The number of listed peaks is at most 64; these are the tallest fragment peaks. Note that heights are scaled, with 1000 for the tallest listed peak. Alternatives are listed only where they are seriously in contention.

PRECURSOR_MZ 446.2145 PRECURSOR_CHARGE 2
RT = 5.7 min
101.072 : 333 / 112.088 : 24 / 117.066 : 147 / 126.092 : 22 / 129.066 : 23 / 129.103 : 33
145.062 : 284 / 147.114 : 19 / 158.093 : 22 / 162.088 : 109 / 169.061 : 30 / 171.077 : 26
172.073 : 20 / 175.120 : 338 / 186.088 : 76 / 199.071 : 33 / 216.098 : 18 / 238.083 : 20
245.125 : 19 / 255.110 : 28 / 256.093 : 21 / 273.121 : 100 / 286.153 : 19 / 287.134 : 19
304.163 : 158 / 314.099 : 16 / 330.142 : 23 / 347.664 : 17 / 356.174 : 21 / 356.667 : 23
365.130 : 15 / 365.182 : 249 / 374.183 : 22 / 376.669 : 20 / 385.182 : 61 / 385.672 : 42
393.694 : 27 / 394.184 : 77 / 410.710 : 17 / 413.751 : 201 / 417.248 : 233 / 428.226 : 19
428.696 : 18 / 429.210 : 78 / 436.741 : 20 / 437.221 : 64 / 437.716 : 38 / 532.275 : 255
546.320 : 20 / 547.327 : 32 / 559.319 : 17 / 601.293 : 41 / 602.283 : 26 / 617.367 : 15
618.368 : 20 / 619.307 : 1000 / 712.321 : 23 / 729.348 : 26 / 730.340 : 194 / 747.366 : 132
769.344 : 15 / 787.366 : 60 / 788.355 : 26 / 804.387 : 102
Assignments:
175.120,y1
304.163,y2
417.248,y3
532.275,y4
619.307,y5
747.366,y6
374.183,y6²⁺
804.387,y7
145.062,b2
273.121,b3
158.093,y1-NH3
286.153,y2-H2O
287.134,y2-NH3
601.293,y5-H2O
602.283,y5-NH3
730.340,y6-NH3
365.182,y6-H2O²⁺
787.366,y7-NH3
393.694,y7-H2O²⁺
394.184,y7-NH3²⁺
255.110,b3-H2O
256.093,b3-NH3
117.066,a2
245.125,a3
186.088,internal GQ
216.098,internal QS
101.072,immonium Q
112.088,immonium R-NH3
Likeliest peptide: SGQSDLER (confidence 99%)
Molecular formula: C34H58N12O16
Theoretical neutral mass: 890.4094 Da
Backbone bonds with an ion: 7 of 7
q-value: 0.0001
Species: Acididesulfobacillus acetoxydans
Order not fixed by the main ion series: none

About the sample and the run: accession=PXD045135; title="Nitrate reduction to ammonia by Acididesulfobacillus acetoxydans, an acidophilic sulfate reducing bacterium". The sample analysed here came from Acididesulfobacillus acetoxydans. Protein cleavage by trypsin. The spectra come from Orbitrap Exploris 480, and fragmentation was by HCD.